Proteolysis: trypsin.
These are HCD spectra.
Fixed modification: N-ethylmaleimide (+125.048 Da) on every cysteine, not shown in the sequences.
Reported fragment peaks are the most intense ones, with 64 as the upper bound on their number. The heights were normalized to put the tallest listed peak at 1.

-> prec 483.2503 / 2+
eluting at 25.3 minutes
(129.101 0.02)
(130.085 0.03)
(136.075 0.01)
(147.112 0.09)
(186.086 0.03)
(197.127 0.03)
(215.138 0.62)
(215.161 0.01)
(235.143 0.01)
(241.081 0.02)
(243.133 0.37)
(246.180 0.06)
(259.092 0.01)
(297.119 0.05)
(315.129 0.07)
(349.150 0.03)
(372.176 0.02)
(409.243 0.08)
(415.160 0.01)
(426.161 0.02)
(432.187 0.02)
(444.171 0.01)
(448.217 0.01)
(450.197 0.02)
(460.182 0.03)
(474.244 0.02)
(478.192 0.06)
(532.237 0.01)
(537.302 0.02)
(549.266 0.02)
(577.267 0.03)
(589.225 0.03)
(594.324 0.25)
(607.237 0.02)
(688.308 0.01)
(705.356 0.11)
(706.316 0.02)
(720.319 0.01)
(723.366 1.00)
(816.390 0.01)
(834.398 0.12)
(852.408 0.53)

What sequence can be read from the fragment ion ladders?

Precursor m/z 483.2503 at 2+ works out to 964.486 Da neutral mass.

y series, read from the C-terminus, starting from water plus a proton (19.018):
y1 147.112: +128.094 = K
y2 246.180: +99.068 = V
y3 409.243: +163.063 = Y
y4 537.302: +128.059 = Q
y5 594.324: +57.022 = G
y6 723.366: +129.042 = E
y7 852.408: +129.042 = E
End of the y ladder to MH+: 113.09 = L/I

Here is the b series, read from the N-terminus and starting from a proton (1.007):
b2 243.133: +242.126 = perhaps E + L/I, or K + N (order unknown)
b3 372.176: +129.043 = E
b? 720.319: +348.143 = a gap of unknown composition
From the final b ion to the whole peptide (MH+ minus water): 227.16 = perhaps K + V (order unknown)

The peptide matched here is LEEGQYVK; its mass is calculated as 964.487 Da. Note that the steps do not separate L from I.

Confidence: high, 99%
Peaks accounted for: y6 = 723.366 | a2 = 215.138 | y7 = 852.408 | b2 = 243.133 | y5 = 594.324 | y7-H2O = 834.398 | y6-H2O = 705.356 | y1 = 147.112 | y3 = 409.243 | internal-EGQ = 315.129 | y2 = 246.180 | internal-EGQY = 478.192 | internal-EGQ-H2O = 297.119 | internal-GQY = 349.150 | y1-NH3 = 130.085 | internal-GQ = 186.086 | y1-H2O = 129.101 | b3 = 372.176 | internal-EE-H2O = 241.081 | precursor-H2O++ = 474.244 | y4 = 537.302 | internal-GQYV = 448.217 | internal-EE = 259.092 | b6 = 720.319 | internal-EEGQ = 444.171 | imm. Y = 136.075